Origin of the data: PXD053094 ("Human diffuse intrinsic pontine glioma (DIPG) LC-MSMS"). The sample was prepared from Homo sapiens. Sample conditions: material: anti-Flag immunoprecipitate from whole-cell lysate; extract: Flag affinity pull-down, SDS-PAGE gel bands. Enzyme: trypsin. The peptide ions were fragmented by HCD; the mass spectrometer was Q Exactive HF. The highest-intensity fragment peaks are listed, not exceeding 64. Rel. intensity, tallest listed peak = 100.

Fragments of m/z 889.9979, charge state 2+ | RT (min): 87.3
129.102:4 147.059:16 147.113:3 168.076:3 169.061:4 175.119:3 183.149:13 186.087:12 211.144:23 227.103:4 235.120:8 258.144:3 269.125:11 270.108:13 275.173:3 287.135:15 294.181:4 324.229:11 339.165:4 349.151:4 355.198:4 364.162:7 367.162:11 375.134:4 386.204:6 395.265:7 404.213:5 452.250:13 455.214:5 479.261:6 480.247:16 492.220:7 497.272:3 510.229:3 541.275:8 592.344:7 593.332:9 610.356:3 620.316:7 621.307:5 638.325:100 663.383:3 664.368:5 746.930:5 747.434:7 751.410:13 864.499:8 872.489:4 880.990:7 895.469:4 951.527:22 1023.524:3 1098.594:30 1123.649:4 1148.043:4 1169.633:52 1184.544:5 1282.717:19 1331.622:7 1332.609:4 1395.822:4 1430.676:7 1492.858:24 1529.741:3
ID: QGTPLIAFSLLPHEQK (0.99)
PTMs: none
Elemental formula: C82H131N21O23
Calculated monoisotopic mass: 1777.9727 Da
Precursor error: +4.8 ppm
Intensity explained: 82%
Backbone bonds with an ion: 13 of 15
Observed mass: 1777.981 Da
Order taken from the database: Q1-G2, P4-L5
Fragment assignments: 638.325 (y_5), 1169.633 (y_10), 1098.594 (y_9), 1492.858 (y_13), 211.144 (int(PL)), 951.527 (y_8), 1282.717 (y_11), 480.247 (b_5-NH3), 287.135 (b_3), 183.149 (int(PL-CO)), 270.108 (b_3-NH3), 751.410 (y_6), 186.087 (b_2), 367.162 (b_4-NH3), 324.229 (int(PLI)), 269.125 (b_3-H2O), 593.332 (b_6-NH3), 235.120 (int(PH)), 864.499 (y_7), 541.275 (y_4), 395.265 (int(PLIA)), 592.344 (b_6-H2O), 620.316 (y_5-H2O), 880.990 (p-H2O++), 492.220 (int(PHEQ)), 364.162 (int(PHE)), 747.434 (y_13++ iso1), 386.204 (y_3-H2O), 479.261 (b_5-H2O), 404.213 (y_3), 664.368 (b_7-NH3), 746.930 (y_13++), 129.102 (y_1-H2O), 169.061 (b_2-NH3), 1123.649 (b_11-H2O), 275.173 (y_2), 258.144 (y_2-NH3), 497.272 (b_5), 147.113 (y_1), 168.076 (b_2-H2O), 663.383 (b_7-H2O), 610.356 (b_6)